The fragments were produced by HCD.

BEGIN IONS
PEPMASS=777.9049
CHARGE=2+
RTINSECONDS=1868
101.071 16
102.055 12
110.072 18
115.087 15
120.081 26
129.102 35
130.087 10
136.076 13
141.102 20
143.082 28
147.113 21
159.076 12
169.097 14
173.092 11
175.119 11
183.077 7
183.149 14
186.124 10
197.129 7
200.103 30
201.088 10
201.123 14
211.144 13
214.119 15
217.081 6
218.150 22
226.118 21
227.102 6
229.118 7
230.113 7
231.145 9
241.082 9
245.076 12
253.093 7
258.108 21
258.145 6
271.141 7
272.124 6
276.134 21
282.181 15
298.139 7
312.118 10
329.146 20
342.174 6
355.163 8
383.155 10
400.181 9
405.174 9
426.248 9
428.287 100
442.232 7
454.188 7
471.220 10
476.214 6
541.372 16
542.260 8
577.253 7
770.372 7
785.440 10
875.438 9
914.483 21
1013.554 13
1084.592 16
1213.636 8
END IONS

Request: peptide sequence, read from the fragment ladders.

The precursor's neutral mass is 1553.795 Da, given m/z 777.9049 and charge 2+.

From the C-terminus, the y series, with water plus one proton (19.018) as its origin:
y1 147.113: +128.095 = K
y2 218.150: +71.037 = A
y4 428.287: +210.137 = a gap, perhaps L/I + P
y5 541.372: +113.085 = L/I
y7 785.440: +244.068 = a gap, perhaps D + E
y8 914.483: +129.043 = E
y9 1013.554: +99.071 = V
y10 1084.592: +71.038 = A
y11 1213.636: +129.044 = E
Between the last y ion and the whole peptide (MH+): 341.17 = a gap of unknown composition

Starting from a proton (1.007), the b series reads from the N-terminus:
b2 143.082: +142.075 = maybe A + A
b3 214.119: +71.037 = A
b4 342.174: +128.055 = Q
b5 471.220: +129.046 = E
b6 542.260: +71.040 = A
b8 770.372: +228.112 = a gap, perhaps D + L/I, or E + V, or M + P

That gives (142.075 Da)AQEAVE(244.068 Da)L(210.137 Da)AK; these steps do not settle the rest. L stands for leucine or isoleucine, which have the same mass.

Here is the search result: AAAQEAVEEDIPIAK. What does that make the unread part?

AA weighs 142.074, for the gap of 142.075.
ED weighs 244.070, for the gap of 244.068.
PI weighs 210.137, for the gap of 210.137.
The whole peptide comes to 1553.794 Da, against 1553.795 measured.

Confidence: 0.99
Identified fragments:
imm. Q 101.071
imm. E 102.055
a2 115.087
y1-H2O 129.102
y1-NH3 130.087
b2 143.082
y1 147.113
a3 186.124
y2-NH3 201.123
b3 214.119
y2 218.150
AAQ internal 271.141
PIA internal 282.181
AQE internal 329.146
b4 342.174
AAQE internal 400.181
y4 428.287
b5 471.220
y5 541.372
b6 542.260
b8 770.372
y7 785.440
y8 914.483
y9 1013.554
y10 1084.592
y11 1213.636